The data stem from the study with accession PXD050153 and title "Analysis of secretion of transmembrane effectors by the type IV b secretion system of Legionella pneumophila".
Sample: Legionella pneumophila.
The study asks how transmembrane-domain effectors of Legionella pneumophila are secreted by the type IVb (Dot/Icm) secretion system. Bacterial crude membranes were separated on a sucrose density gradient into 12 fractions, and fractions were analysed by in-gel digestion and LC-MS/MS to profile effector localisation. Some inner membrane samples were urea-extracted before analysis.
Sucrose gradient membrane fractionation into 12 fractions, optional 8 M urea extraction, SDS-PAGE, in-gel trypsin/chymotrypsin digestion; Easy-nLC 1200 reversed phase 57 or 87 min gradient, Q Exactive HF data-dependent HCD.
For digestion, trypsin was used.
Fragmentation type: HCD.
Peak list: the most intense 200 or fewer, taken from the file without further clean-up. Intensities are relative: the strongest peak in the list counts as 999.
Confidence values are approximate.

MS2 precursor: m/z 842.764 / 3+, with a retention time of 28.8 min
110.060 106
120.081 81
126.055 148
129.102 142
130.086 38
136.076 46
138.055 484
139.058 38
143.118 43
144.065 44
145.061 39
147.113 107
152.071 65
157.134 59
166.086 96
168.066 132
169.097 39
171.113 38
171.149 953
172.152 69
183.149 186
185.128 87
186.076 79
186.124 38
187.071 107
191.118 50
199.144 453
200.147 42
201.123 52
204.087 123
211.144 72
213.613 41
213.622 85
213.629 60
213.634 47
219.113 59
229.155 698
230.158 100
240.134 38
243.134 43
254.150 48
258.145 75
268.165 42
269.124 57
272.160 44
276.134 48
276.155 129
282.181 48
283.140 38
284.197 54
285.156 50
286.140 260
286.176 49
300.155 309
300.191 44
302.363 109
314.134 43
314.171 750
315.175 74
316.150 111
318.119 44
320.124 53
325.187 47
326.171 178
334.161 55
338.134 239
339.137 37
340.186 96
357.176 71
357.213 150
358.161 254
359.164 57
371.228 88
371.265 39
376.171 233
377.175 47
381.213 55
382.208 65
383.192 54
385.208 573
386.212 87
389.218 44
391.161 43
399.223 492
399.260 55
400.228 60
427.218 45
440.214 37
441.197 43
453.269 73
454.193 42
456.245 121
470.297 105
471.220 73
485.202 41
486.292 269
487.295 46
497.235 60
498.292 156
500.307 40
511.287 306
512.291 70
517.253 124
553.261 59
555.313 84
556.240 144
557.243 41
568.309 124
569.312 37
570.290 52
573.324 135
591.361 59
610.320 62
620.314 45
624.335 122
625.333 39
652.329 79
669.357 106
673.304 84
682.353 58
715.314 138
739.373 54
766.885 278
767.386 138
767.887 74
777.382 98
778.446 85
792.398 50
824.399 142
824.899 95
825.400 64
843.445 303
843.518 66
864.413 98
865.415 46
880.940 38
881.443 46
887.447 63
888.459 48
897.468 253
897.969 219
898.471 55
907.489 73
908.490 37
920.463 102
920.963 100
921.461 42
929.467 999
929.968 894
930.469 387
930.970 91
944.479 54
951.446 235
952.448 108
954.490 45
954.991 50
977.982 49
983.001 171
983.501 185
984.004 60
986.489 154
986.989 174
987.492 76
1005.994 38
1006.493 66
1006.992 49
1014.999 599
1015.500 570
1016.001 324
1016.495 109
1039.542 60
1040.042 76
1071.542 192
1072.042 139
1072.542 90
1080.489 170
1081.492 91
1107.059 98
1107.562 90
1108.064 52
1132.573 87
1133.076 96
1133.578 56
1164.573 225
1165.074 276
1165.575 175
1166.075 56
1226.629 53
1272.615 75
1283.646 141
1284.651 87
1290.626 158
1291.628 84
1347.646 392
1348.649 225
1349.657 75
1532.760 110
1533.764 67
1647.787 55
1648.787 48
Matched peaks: 129.102 -> y1-18, 130.086 -> y1-17, 143.118 -> int. LG-28, 145.061 -> int. SG, 147.113 -> y1, 157.134 -> int. AL-28, 171.113 -> int. LG, 171.149 -> a2, 172.152 -> a2+i, 183.149 -> int. PI-28, 185.128 -> int. AL, 186.124 -> int. GK, 187.071 -> int. DA, 199.144 -> b2, 200.147 -> b2+i, 211.144 -> int. PI, 243.134 -> int. IE, 258.145 -> y2-18, 268.165 -> int. GPI, 269.124 -> int. GNP, 276.155 -> y2, 285.156 -> int. LGN, 286.140 -> int. VDA, 286.176 -> a3, 300.155 -> int. DAL, 314.171 -> b3, 315.175 -> b3+i, 325.187 -> int. NPI, 326.171 -> int. PID, 340.186 -> int. PIE, 357.176 -> int. DALG, 357.213 -> a4, 371.228 -> y3-18, 382.208 -> int. LGNP, 383.192 -> int. PIDG, 385.208 -> b4, 386.212 -> b4+i, 399.223 -> int. VDAL, 400.228 -> int. VDAL+i, 427.218 -> int. PIES, 440.214 -> int. NPID, 470.297 -> a5, 486.292 -> y4, 487.295 -> y4+i, 498.292 -> b5, 511.287 -> int. PIDGK, 512.291 -> int. PIDGK+i, 555.313 -> b6, 568.309 -> int. PIDGKG, 569.312 -> int. PIDGKG+i, 573.324 -> y5, 610.320 -> b13-17(2+), 652.329 -> b7-17, 669.357 -> b7, 766.885 -> y15(2+), 767.386 -> y15(2+)+i, 767.887 -> y15(2+)+2i, 777.382 -> y7, 792.398 -> y16-64(2+), 824.399 -> y16(2+), 824.899 -> y16(2+)+i, 825.400 -> y16(2+)+2i, 864.413 -> y8, 865.415 -> y8+i, 880.940 -> y17(2+), 881.443 -> y17(2+)+i, 887.447 -> y9-64, 888.459 -> y9-64+i, 897.468 -> y18-64(2+), 897.969 -> y18-64(2+)+i, 898.471 -> y18-64(2+)+2i, 920.463 -> y18-18(2+), 920.963 -> y18-18(2+)+i, 921.461 -> y18-18(2+)+2i, 929.467 -> y18(2+), 929.968 -> y18(2+)+i, 930.469 -> y18(2+)+2i, 930.970 -> y18(2+)+3i, 951.446 -> y9, 952.448 -> y9+i, 954.490 -> y19-64(2+), 954.991 -> y19-64(2+)+i, 977.982 -> y19-17(2+), 983.001 -> y20-64(2+), 983.501 -> y20-64(2+)+i, 984.004 -> y20-64(2+)+2i, 986.489 -> y19(2+), 986.989 -> y19(2+)+i, 987.492 -> y19(2+)+2i, 1005.994 -> y20-18(2+), 1006.493 -> y20-17(2+), 1006.992 -> y20-17(2+)+i, 1014.999 -> y20(2+), 1015.500 -> y20(2+)+i, 1016.001 -> y20(2+)+2i, 1016.495 -> y10-64, 1039.542 -> y21-64(2+), 1040.042 -> y21-64(2+)+i, 1071.542 -> y21(2+), 1072.042 -> y21(2+)+i, 1072.542 -> y21(2+)+2i, 1080.489 -> y10, 1081.492 -> y10+i, 1107.059 -> y22(2+), 1107.562 -> y22(2+)+i, 1108.064 -> y22(2+)+2i, 1132.573 -> y23-64(2+), 1133.076 -> y23-64(2+)+i, 1133.578 -> y23-64(2+)+2i, 1164.573 -> y23(2+), 1165.074 -> y23(2+)+i, 1165.575 -> y23(2+)+2i, 1166.075 -> y23(2+)+3i, 1226.629 -> y12-64, 1272.615 -> y12-18, 1283.646 -> y13-64, 1284.651 -> y13-64+i, 1290.626 -> y12, 1291.628 -> y12+i, 1347.646 -> y13, 1348.649 -> y13+i, 1349.657 -> y13+2i, 1532.760 -> y15, 1533.764 -> y15+i, 1647.787 -> y16, 1648.787 -> y16+i
Top hit: VVDALGNPIDGKGPIESSGM[Oxidation]SPIEK
Confidence in the match: 0.99
Elemental formula: C108H180N28O39S
Calculated mass: 2525.2683 Da
Explained intensity: 74%
Protein: ATP synthase subunit alpha 2 (atpA2, Q5ZR99)
Protein positions: 111-135
Measured neutral mass: 2525.270 Da